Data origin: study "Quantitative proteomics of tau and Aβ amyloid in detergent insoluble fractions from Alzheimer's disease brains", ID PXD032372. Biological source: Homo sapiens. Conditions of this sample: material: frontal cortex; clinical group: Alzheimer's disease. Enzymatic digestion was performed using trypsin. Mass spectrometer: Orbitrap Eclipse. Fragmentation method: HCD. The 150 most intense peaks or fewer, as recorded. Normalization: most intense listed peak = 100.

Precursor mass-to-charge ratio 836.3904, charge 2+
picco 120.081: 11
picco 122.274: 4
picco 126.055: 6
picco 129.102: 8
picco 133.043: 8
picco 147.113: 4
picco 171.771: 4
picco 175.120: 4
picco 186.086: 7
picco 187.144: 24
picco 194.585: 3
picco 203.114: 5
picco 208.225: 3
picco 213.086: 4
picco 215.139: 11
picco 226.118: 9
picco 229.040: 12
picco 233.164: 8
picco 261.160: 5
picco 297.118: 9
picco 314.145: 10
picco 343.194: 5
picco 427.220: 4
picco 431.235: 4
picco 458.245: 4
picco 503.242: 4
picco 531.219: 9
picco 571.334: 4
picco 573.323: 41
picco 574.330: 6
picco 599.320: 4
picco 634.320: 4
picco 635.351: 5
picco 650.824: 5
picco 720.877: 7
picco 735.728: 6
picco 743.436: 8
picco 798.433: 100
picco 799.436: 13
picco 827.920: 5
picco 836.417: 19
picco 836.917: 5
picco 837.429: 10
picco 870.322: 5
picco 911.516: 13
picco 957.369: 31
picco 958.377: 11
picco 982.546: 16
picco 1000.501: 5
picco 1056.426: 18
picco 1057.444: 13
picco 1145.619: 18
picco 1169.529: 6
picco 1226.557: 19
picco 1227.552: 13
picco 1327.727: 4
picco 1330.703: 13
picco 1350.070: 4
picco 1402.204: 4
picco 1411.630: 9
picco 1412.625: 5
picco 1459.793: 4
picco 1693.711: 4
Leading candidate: LFGQGLVSEC[Carbamidomethyl]NYER
ID confidence: high
Modified residues: carbamidomethylation on C10 | Theoretical neutral mass: 1670.7723 Da | Mass error: -3.6 ppm | Explained intensity: 21% | Backbone bonds with an ion: 5 of 13 | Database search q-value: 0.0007 | Protein: Cholesterol 24-hydroxylase (CYP46A1, Q9Y6A2) | Observed mass: 1670.766 Da | Order taken from the database: L1-F2, G3-Q4, L6-V7, S8-E13
Interpreted peaks: 120.081: imm F | 133.043: imm C(cam) | 175.120: y1 | 233.164: a2 | 261.160: b2 | 599.320: b6-NH3 | 957.369: y7 | 958.377: y7 M+1 | 1169.529: y9 | 1226.557: y10 | 1227.552: y10 M+1 | 1411.630: y12 | 1412.625: y12 M+1